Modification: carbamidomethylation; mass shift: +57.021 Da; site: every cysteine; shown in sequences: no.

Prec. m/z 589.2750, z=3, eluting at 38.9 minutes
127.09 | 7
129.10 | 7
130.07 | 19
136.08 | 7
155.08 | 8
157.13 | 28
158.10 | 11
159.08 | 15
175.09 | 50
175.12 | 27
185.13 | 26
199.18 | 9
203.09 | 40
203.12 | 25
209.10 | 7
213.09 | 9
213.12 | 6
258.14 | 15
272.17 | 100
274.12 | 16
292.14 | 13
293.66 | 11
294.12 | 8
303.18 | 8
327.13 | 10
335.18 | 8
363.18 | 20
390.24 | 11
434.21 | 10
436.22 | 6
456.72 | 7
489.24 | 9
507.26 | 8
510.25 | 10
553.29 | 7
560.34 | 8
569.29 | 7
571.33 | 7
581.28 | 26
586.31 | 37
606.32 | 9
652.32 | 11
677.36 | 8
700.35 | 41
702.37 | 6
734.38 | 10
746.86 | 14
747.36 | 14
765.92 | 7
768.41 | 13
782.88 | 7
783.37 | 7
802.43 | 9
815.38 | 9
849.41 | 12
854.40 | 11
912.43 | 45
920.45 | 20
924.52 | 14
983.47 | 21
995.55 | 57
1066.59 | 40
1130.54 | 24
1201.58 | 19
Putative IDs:
  MAAPGHAFAPDNPWQR [probable]
Formula: C79H112N24O21S
Cleavages seen: 11 of 15
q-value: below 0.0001
Protein's organism: Frankia alni
Measured neutral mass: 1764.803 Da
Stretches of unproven order: M1-A2, P4-H6, P13-W14
Fragment assignments: 175.09 -> a2, 175.12 -> y1, 203.09 -> b2, 274.12 -> b3, 292.14 -> int(PGH), 293.66 -> y4++, 303.18 -> y2, 327.13 -> int(PDN), 363.18 -> int(APGH), 456.72 -> y7++, 510.25 -> int(PGHAF), 569.29 -> y4-NH3, 581.28 -> int(PGHAFA), 586.31 -> y4, 700.35 -> y5, 746.86 -> y13++, 747.36 -> y13++ isotope, 783.37 -> b8, 815.38 -> y6, 854.40 -> b9, 912.43 -> y7, 983.47 -> y8, 1130.54 -> y9, 1201.58 -> y10

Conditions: Sample species: Frankia alni ACN14a. The sample: strain: ACN14a. Protease: trypsin. Tandem mass spectra were obtained on Q Exactive.